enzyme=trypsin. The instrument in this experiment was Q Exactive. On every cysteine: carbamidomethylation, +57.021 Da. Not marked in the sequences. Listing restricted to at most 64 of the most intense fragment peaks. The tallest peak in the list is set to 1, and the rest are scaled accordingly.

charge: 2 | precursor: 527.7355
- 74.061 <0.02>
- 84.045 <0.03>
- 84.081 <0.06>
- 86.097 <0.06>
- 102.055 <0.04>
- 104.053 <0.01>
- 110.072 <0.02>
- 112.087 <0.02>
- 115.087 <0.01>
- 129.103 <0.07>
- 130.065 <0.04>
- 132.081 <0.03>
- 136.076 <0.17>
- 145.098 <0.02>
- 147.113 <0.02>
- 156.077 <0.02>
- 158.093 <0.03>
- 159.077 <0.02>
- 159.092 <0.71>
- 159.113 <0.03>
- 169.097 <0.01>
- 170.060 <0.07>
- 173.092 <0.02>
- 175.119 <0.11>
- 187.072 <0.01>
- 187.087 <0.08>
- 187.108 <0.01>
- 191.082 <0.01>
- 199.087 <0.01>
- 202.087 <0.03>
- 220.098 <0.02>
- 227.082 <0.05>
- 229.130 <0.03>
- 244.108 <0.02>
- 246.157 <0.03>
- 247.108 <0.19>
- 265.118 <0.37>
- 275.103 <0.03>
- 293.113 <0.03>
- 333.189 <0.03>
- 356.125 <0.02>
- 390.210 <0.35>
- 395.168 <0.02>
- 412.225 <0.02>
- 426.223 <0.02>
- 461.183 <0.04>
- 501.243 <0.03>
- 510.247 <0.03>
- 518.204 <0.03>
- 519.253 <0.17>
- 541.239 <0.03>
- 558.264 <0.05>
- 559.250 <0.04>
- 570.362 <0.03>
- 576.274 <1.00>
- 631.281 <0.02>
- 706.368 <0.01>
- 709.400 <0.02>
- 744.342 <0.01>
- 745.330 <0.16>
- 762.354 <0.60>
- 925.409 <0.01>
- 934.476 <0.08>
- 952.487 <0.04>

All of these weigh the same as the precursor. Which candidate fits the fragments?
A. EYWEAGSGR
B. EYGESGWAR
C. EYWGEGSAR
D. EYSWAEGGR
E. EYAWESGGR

Best fit: C
Matched b and y ions per candidate: 5 for A, 5 for B, 9 for C, 4 for D and 4 for E.

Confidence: secure
Peak annotations:
imm E-H2O 84.045
a1 102.055
imm R-NH3 112.087
imm Y 136.076
y1-NH3 158.093
internal-SA 159.077
imm W 159.092
y1 175.119
internal-GE 187.072
y2-NH3 229.130
internal-WG 244.108
y2 246.157
a2 265.118
b2-H2O 275.103
b2 293.113
y3 333.189
y4 390.210
b3-H2O 461.183
y5-H2O 501.243
b4-H2O 518.204
y5 519.253
y6-H2O 558.264
y6-NH3 559.250
y6 576.274
y7-H2O 744.342
y7-NH3 745.330
y7 762.354
y8 925.409